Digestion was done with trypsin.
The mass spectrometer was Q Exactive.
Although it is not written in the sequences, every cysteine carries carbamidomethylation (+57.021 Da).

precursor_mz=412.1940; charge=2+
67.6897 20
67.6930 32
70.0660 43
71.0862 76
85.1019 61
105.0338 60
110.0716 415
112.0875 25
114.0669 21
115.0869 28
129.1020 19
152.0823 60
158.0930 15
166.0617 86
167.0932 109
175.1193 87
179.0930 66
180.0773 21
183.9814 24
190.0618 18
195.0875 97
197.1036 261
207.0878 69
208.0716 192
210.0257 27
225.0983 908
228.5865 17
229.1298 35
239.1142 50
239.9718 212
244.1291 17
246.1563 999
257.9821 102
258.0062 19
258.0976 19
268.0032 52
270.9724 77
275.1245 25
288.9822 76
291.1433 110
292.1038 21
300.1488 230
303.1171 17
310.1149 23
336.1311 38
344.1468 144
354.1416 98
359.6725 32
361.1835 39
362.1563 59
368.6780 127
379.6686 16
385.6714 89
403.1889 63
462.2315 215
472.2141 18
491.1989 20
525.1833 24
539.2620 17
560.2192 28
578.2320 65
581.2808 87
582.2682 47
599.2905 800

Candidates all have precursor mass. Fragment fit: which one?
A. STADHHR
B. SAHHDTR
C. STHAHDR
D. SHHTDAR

Choice D (SHHTDAR). The b and y ions that match come to 2 for A, 2 for B, 2 for C and 10 for D.

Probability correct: 0.99
Peak assignments:
175.1193 → y1
246.1563 → y2
361.1835 → y3
462.2315 → y4
599.2905 → y5
300.1488 → y5++
368.6780 → y6++
225.0983 → b2
362.1563 → b3
578.2320 → b5
158.0930 → y1-NH3
229.1298 → y2-NH3
581.2808 → y5-H2O
582.2682 → y5-NH3
291.1433 → y5-H2O++
359.6725 → y6-H2O++
207.0878 → b2-H2O
344.1468 → b3-H2O
560.2192 → b5-H2O
197.1036 → a2
403.1889 → parent-H2O++
239.1142 → internal HT
275.1245 → internal HH
336.1311 → internal HTD-H2O
354.1416 → internal HTD
491.1989 → internal HHTD
110.0716 → immonium H
112.0875 → immonium R-NH3